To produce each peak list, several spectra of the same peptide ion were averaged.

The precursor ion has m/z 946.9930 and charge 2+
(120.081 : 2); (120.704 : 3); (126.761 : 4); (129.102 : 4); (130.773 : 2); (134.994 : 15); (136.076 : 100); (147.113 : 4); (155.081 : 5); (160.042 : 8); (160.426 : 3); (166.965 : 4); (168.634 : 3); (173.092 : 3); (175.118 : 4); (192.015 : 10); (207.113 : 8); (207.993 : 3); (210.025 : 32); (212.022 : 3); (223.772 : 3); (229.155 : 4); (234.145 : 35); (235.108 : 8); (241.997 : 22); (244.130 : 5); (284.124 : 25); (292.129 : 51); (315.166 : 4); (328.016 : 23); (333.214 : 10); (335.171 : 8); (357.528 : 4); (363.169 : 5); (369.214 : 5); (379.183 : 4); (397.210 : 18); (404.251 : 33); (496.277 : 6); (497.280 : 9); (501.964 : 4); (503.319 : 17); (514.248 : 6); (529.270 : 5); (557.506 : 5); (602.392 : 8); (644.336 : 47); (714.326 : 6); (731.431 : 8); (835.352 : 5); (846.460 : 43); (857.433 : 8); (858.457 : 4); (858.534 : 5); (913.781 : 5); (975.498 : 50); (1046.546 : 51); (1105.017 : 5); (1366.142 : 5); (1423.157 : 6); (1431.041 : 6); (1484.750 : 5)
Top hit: C[+57.0215]IVAKAGFAEDEVVAVSK (very strong, 99%)
Modified residues: carbamidomethylation on C1 | Chemical formula: C83H137N21O27S | Calculated mass: 1891.9713 Da | Explained intensity: 33% | Cleavages seen: 10 of 17 | Order not fixed by the main ion series: C1-F8
Labelled peaks: imm(F) 120.081 | y1-H2O 129.102 | y1 147.113 | y2 234.145 | y3 333.214 | y4 404.251 | y5 503.319 | y6 602.392 | y7 731.431 | y8 846.460 | y17-NH3++ 858.457 | y9 975.498 | y10 1046.546

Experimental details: Organism: Escherichia coli. Fragmentation mode: HCD.